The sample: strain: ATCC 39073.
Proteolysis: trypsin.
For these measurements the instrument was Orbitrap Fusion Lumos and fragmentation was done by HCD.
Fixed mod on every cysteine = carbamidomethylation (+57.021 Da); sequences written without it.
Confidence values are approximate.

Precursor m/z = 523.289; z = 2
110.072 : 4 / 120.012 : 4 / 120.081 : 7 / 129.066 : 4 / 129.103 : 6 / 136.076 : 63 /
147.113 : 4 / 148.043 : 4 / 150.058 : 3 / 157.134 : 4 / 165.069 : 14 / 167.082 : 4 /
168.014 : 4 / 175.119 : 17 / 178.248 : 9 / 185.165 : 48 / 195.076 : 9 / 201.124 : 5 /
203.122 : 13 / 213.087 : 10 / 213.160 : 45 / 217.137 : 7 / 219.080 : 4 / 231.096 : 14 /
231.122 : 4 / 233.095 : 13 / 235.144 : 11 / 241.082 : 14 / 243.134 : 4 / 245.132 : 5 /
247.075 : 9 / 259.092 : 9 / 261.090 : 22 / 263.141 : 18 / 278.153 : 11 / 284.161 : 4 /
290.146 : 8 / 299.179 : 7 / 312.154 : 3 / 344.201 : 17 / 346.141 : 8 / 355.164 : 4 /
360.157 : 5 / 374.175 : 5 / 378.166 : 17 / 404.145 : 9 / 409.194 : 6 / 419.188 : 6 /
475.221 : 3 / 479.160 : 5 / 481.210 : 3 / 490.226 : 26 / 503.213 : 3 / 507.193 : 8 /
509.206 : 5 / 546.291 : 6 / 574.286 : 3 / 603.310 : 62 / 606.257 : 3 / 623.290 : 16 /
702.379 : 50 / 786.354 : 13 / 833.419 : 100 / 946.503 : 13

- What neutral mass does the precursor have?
  Applying (m/z − 1.00728) × 2 yields 1044.563 Da.

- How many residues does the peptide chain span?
  Number of residues: 9.

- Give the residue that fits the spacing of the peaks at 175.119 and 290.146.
  The gap is 115.027, which matches aspartate (D), residue mass 115.027.

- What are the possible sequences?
  VLMVLAEDR
Estimated probability: 99%
Alternative assignments: nothing close

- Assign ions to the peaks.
  175.119: y1+; 290.146: y2+; 419.188: y3+; 490.226: y4+; 603.310: y5+; 702.379: y6+; 833.419: y7+; 946.503: y8+; 213.160: b2+; 344.201: b3+; 185.165: a2+; 217.137: internal LM-CO; 245.132: internal LM

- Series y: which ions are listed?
  y1, y2, y3, y4, y5, y6, y7 and y8.

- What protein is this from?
  Amino acid/polyamine/organocation transporter, APC superfamily (Moth_0156, Q2RM45), residues 308 to 316.

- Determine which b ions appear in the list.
  b2 and b3.